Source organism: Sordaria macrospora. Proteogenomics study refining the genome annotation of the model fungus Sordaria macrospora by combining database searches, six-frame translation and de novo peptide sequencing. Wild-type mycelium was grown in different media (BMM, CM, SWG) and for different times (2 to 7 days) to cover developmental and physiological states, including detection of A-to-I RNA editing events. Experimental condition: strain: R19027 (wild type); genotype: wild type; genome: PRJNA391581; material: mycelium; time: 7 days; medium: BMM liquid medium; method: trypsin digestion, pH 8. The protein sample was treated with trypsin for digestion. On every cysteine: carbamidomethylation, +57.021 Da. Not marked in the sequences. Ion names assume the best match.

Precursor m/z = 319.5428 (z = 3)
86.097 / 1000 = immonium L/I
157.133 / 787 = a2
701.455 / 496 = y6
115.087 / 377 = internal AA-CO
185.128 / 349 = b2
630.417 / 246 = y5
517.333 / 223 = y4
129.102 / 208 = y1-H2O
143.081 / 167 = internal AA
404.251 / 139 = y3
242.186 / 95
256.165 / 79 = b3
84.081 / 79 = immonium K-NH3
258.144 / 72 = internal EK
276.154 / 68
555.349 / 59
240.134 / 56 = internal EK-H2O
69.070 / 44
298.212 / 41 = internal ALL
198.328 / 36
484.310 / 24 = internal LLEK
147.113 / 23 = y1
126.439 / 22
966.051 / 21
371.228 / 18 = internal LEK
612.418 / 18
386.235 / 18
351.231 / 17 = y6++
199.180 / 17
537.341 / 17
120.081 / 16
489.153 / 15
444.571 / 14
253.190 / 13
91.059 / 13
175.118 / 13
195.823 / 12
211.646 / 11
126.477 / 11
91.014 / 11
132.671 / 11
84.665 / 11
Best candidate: ALAALLEKK (confidence 80%) or ALAALLKEK (confidence 20%)
The order of two neighbouring residues is in doubt.